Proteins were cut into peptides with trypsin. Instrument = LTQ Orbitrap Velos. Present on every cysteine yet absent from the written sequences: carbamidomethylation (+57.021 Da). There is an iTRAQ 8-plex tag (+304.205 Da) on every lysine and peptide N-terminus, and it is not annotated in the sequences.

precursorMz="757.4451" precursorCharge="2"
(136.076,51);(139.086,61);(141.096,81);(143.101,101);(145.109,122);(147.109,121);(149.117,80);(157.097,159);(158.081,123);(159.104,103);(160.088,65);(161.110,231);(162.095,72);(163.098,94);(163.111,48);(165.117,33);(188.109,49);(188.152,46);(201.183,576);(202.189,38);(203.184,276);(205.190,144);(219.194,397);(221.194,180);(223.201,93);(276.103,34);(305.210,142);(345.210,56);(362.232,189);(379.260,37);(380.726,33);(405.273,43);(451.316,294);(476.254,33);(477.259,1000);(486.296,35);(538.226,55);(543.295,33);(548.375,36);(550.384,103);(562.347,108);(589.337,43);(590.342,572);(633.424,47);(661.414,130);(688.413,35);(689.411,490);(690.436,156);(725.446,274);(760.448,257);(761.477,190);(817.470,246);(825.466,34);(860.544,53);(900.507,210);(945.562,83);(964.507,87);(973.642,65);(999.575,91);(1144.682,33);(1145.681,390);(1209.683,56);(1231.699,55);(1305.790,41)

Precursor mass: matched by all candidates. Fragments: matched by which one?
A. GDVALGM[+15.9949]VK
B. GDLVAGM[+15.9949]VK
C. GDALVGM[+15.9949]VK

Choice B, GDLVAGM[+15.9949]VK. b and y ion matches: 7 for A, 9 for B and 7 for C.

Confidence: very strong
Labelled peaks: y1 at 451.316, y2 at 550.384, b1 at 362.232, b2 at 477.259, b3 at 590.342, b4 at 689.411, b5 at 760.448, b6 at 817.470, b7 at 964.507, y3-CH4SO at 633.424, y5-CH4SO at 761.477, y6-CH4SO at 860.544, b7-CH4SO at 900.507, b8-CH4SO at 999.575, a3 at 562.347, a4 at 661.414, prec-CH4SO++ at 725.446, whole tag at 305.210